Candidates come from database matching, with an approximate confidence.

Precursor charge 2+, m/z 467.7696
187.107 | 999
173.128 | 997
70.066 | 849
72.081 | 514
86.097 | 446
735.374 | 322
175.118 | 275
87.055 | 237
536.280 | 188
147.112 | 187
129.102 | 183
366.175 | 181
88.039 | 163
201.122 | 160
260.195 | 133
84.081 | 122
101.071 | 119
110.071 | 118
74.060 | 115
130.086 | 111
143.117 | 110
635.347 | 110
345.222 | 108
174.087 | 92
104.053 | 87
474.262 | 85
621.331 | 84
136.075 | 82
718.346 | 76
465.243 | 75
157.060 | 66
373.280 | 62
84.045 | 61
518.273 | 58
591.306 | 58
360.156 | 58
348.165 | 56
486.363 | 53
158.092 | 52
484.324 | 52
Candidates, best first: {"EVHVAVIPA": "98%"}
Elemental formula: C43H71N11O12
Monoisotopic mass: 933.5284 Da
Explained intensity: 48%
Protein: YjbQ family protein (NITMOv2_1982, A0A0K2GC28)
Species: Nitrospira moscoviensis
Observed mass: 933.525 Da
Order not shown by the fragments: E1-H3, P8-A9
Fragment annotation:
187.107 | 999 y(2)
173.128 | 997 none
70.066 | 849 immonium P
72.081 | 514 immonium V
86.097 | 446 immonium L/I
735.374 | 322 none
175.118 | 275 none
87.055 | 237 none
536.280 | 188 b(5)
147.112 | 187 none
129.102 | 183 none
366.175 | 181 b(3)
88.039 | 163 none
201.122 | 160 a(2)
260.195 | 133 none
84.081 | 122 none
101.071 | 119 none
110.071 | 118 immonium H
74.060 | 115 none
130.086 | 111 none
143.117 | 110 none
635.347 | 110 b(6)
345.222 | 108 none
174.087 | 92 none
104.053 | 87 none
474.262 | 85 none
621.331 | 84 none
136.075 | 82 none
718.346 | 76 none
465.243 | 75 b(4)
157.060 | 66 none
373.280 | 62 none
84.045 | 61 immonium E-18
518.273 | 58 b(5)-18
591.306 | 58 none
360.156 | 58 none
348.165 | 56 b(3)-18
486.363 | 53 none
158.092 | 52 none
484.324 | 52 none
Probable second peptide in the scan: TVNFEGLR [z=2] - y(1) 175.118, y(3) 345.222, y(4) 474.262, y(5) 621.331, y(6) 735.374

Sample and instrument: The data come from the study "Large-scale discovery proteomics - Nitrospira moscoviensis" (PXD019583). The analysed material came from Nitrospira moscoviensis. The sample: run type: fraction series; strain: M-1; genome: NZ_CP011801.1; material: cells; medium: NOB mineral salts medium with nitrite; setting: membrane bioreactor, steady state; extract: soluble protein fraction, high pH reversed-phase fractionated; fraction: high pH fraction 3. Peptides were produced with trypsin as the protease. Instrument: Q Exactive.